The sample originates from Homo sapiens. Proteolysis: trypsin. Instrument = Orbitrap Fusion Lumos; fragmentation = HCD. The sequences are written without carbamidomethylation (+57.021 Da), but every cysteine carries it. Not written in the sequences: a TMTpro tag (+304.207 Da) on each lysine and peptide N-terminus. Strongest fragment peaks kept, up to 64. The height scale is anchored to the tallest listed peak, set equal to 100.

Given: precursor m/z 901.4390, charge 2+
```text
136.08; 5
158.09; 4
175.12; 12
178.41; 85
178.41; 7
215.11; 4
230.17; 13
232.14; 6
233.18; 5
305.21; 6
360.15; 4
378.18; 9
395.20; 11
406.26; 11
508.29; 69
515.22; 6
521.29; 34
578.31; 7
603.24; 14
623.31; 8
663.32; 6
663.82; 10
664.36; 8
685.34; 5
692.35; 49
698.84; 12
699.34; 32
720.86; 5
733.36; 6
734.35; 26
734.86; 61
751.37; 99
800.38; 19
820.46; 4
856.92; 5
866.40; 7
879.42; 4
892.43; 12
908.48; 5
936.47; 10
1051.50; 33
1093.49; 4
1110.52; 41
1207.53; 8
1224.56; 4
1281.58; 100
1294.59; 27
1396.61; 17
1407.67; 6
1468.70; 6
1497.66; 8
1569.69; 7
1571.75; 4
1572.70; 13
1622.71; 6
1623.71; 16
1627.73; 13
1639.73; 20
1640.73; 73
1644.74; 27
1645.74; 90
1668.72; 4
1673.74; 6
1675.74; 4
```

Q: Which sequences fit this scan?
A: TDGNPFDQDIYGR (99%)

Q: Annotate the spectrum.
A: 175.12 is y1; 232.14 is y2; 395.20 is y3; 508.29 is y4; 623.31 is y5; 751.37 is y6; 866.40 is y7; 1110.52 is y9; 1224.56 is y10; 1281.58 is y11; 1396.61 is y12; 406.26 is b1; 521.29 is b2; 578.31 is b3; 692.35 is b4; 936.47 is b6; 1051.50 is b7; 1294.59 is b9; 1407.67 is b10; 158.09 is y1-NH3; 215.11 is y2-NH3; 378.18 is y3-NH3; 733.36 is y6-H2O; 734.35 is y6-NH3; 1093.49 is y9-NH3; 1207.53 is y10-NH3; 664.36 is a4; 908.48 is a6; 892.43 is precursor-H2O++; 360.15 is int PFD; 603.24 is int PFDQD; 136.08 is immonium Y; 305.21 is intact tag

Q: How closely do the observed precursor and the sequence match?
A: From the calculated m/z, 901.4374, an error of +1.7 ppm follows.